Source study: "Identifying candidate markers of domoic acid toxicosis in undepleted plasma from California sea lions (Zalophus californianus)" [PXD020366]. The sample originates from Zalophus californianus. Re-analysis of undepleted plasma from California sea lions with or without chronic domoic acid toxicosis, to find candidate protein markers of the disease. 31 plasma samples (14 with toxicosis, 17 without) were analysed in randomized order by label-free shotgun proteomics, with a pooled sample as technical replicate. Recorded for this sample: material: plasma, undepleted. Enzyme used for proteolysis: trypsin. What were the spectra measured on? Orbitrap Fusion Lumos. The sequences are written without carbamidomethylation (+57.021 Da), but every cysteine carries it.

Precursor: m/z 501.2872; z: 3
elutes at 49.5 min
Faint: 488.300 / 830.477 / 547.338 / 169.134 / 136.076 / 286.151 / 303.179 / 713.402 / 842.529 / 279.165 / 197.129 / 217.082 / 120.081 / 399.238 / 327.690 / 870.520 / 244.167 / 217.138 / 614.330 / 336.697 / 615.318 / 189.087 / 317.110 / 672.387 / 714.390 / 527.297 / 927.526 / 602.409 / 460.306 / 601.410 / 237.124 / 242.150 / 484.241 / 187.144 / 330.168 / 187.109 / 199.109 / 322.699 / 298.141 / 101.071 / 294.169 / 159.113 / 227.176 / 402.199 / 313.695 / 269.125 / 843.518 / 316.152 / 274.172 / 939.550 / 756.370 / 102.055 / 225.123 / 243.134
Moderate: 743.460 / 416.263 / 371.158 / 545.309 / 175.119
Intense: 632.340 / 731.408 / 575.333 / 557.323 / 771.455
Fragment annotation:
mz,ion
101.071,imm(Q)
102.055,imm(E)
120.081,imm(F)
159.113,int VS-CO
169.134,int PV-CO
175.119,y(1)+
187.109,int VS
189.087,int SE-CO
197.129,int PV
217.082,int SE
225.123,int EL-H2O
242.150,int LQ
243.134,int EL
279.165,b(5)-H2O++
286.151,y(2)-NH3+
298.141,int VSE-H2O
303.179,y(2)+
316.152,int VSE
327.690,b(6)-H2O++
330.168,int SEL
336.697,b(6)++
399.238,y(3)-NH3+
416.263,y(3)+
460.306,a(4)+
488.300,b(4)+
527.297,y(4)-H2O+
545.309,y(4)+
547.338,a(5)+
557.323,b(5)-H2O+
575.333,b(5)+
614.330,y(5)-H2O+
615.318,y(5)-NH3+
632.340,y(5)+
672.387,b(6)+
713.402,y(6)-H2O+
731.408,y(6)+
743.460,a(7)+
771.455,b(7)+
830.477,y(7)+
842.529,a(8)+
870.520,b(8)+
927.526,y(8)+
939.550,b(9)-H2O+
Plausible peptides:
- RLFASPVVSELQR (prob. 0.99)
PTMs: none; Monoisotopic mass: 1500.8413 Da; Bond coverage: 9 of 12; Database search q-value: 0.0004; Residues whose order the peaks leave open: R1-A4